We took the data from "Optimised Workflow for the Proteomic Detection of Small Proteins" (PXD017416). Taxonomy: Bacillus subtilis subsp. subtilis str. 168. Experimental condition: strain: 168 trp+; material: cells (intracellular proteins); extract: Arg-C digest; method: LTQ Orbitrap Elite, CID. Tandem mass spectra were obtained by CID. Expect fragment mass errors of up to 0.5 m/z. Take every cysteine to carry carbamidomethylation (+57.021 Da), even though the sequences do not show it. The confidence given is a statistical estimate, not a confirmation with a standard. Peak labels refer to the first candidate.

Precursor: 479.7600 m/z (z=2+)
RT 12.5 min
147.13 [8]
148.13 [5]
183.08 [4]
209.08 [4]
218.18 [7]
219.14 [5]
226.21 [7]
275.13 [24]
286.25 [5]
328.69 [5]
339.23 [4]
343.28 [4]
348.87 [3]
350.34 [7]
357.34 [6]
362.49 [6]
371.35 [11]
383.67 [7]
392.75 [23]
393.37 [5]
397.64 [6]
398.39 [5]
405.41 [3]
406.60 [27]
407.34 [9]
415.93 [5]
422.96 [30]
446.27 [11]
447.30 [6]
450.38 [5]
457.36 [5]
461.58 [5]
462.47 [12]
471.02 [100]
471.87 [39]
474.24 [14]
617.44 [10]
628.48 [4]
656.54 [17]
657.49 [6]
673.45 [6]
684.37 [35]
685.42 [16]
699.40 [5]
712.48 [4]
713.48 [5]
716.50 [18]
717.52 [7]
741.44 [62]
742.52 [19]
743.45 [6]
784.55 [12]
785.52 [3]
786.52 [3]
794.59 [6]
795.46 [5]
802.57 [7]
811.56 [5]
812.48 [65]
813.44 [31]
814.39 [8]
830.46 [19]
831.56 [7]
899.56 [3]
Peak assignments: 147.13 [y1 +K] | 218.18 [y2 +A] | 275.13 [y3 +G] | 673.45 [y7] | 802.57 [y8 +E] | 286.25 [b2 +RE] | 343.28 [b3 +G] | 474.24 [b4 +M] | 684.37 [b6 +PI] | 741.44 [b7 +G] | 812.48 [b8 +A] | 392.75 [y8-H2O(2+)] | 446.27 [a4] | 371.35 [b7(2+) or y4-NH3] | 471.02 [parent-H2O(2+)] | 685.42 [b6+i] | 742.52 [b7+i] | 813.44 [b8+i]
Hits:
* REGMPIGAK | 99%
Mods: none
Calculated mass: 957.5066 Da
Precursor mass error: -1.2 ppm
Explained intensity: 54%
Bonds covered: 7 of 8
Organism: Bacillus subtilis
Cleavage: one end was not made by the enzyme
Order not shown by the fragments: P5-I6